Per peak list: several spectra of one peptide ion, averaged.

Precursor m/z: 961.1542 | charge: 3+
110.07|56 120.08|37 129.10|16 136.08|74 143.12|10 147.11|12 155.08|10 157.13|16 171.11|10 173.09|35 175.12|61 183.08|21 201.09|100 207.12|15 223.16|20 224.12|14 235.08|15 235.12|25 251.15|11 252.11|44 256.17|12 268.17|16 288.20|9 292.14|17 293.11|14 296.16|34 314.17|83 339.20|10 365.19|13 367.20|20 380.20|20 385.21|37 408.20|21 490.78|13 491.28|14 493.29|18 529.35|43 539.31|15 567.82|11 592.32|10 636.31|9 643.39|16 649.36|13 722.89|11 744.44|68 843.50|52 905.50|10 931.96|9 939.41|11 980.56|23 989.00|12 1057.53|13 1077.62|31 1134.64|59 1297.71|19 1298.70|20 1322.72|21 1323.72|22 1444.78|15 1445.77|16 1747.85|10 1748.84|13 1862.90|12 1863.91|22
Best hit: EALALGVNHIDTSDF(+0.98)YGPHVTNQIIR (0.99)
Molecular formula: C128H197N35O41
Calculated mass: 2880.4406 Da
Matched intensity: 82%
Backbone bonds with an ion: 17 of 25
Protein: Pyridoxine 4-dehydrogenase (pdxI, P25906)
Organism: Escherichia coli
Order not fixed by the main ion series: E1-A2, L5-H9, T12-D14, Q23-I24
Peak assignments:
110.07|56(immonium H) 120.08|37(immonium F) 129.10|16(unknown) 136.08|74(immonium Y) 143.12|10(internal LG-CO) 147.11|12(unknown) 155.08|10(internal GP) 157.13|16(unknown) 171.11|10(internal LG) 173.09|35(a2) 175.12|61(y1) 183.08|21(b2-H2O) 201.09|100(b2) 207.12|15(internal PH-CO) 223.16|20(internal HI-CO) 224.12|14(internal NH-CO) 235.08|15(unknown) 235.12|25(internal PH) 251.15|11(internal HI) 252.11|44(internal NH) 256.17|12(internal ALA) 268.17|16(unknown) 288.20|9(y2) 292.14|17(internal GPH) 293.11|14(unknown) 296.16|34(b3-H2O) 314.17|83(b3) 339.20|10(unknown) 365.19|13(internal NHI) 367.20|20(b4-H2O) 380.20|20(unknown) 385.21|37(b4) 408.20|21(internal GVNH) 490.78|13(y8²⁺) 491.28|14(y8²⁺ M+1) 493.29|18(unknown) 529.35|43(y4) 539.31|15(y9²⁺) 567.82|11(y10²⁺) 592.32|10(unknown) 636.31|9(unknown) 643.39|16(y5) 649.36|13(y11²⁺) 722.89|11(unknown) 744.44|68(y6) 843.50|52(y7) 905.50|10(b9) 931.96|9(unknown) 939.41|11(unknown) 980.56|23(y8) 989.00|12(y17²⁺) 1057.53|13(unknown) 1077.62|31(y9) 1134.64|59(y10) 1297.71|19(y11) 1298.70|20(y11 M+1) 1322.72|21(unknown) 1323.72|22(unknown) 1444.78|15(unknown) 1445.77|16(y12) 1747.85|10(unknown) 1748.84|13(y15) 1862.90|12(unknown) 1863.91|22(y16)

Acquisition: organism=Escherichia coli. Ions fragmented via HCD.